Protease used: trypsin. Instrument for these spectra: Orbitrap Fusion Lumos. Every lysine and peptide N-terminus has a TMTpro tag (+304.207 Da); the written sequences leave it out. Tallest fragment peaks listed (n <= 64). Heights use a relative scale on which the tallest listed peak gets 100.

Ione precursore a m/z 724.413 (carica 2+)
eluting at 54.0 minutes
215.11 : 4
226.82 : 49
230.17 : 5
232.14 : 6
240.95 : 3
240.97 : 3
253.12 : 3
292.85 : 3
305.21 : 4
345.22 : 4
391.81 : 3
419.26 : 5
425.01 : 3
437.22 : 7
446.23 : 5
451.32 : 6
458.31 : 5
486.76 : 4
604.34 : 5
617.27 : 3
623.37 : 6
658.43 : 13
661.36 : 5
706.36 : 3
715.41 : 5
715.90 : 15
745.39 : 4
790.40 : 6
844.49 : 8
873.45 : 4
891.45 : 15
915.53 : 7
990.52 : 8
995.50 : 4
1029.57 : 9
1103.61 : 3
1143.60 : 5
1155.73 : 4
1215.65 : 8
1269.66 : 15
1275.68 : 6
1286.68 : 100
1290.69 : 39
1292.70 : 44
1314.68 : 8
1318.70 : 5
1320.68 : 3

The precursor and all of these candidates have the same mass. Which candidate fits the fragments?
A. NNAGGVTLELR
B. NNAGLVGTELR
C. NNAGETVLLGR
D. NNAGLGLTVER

Option C, NNAGETVLLGR. The b and y ion matches total 6 for A, 6 for B, 14 for C and 6 for D.

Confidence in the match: 99%
Identified fragments: 715.90 [p-NH3++], 891.45 [b6], 658.43 [y6], 1029.57 [y10], 990.52 [b7], 844.49 [y8], 915.53 [y9], 790.40 [b5], 232.14 [y2], 458.31 [y4], 604.34 [b3], 419.26 [b1], 715.41 [p-H2O++], 661.36 [b4], 215.11 [y2-NH3], 305.21 [tag ion], 345.22 [y3], 873.45 [b6-H2O], 1103.61 [b8]